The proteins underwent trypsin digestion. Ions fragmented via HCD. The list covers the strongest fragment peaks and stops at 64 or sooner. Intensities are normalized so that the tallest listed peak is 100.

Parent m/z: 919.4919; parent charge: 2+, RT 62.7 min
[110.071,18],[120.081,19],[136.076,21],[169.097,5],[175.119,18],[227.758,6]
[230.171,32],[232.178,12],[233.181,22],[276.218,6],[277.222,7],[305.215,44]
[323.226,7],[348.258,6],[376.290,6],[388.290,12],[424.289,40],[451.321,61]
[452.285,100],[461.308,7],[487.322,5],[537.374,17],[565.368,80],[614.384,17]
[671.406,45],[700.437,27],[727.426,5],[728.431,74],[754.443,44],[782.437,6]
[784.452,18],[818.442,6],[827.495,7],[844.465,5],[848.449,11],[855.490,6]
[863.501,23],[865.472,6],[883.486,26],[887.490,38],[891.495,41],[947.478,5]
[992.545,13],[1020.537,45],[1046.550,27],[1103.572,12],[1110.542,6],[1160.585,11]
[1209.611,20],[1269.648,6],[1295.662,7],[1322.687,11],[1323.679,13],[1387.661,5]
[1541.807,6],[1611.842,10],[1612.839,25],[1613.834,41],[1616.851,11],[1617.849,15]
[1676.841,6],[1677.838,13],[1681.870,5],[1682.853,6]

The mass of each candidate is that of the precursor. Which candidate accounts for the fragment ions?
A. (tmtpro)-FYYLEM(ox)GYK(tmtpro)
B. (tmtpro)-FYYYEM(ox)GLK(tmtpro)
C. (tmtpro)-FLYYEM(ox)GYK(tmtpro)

C
Totals of matched b and y ions: 9 for A, 3 for B and 12 for C.

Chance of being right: 99%
Peak identities:
  120.08 Imm-F
  136.08 Imm-Y
  305.22 intact tag
  424.29 a1
  451.32 y1
  452.29 b1
  537.37 a2
  565.37 b2
  614.38 y2
  671.41 y3
  700.44 a3
  728.43 b3
  754.44 y4-CH4SO
  818.44 y4
  863.50 a4
  883.49 y5-CH4SO
  887.49 parent-CH4SO(2+)
  891.50 b4
  947.48 y5
  992.55 a5
  1020.54 b5
  1046.55 y6-CH4SO
  1103.57 b6-CH4SO
  1110.54 y6
  1209.61 y7-CH4SO
  1387.66 b8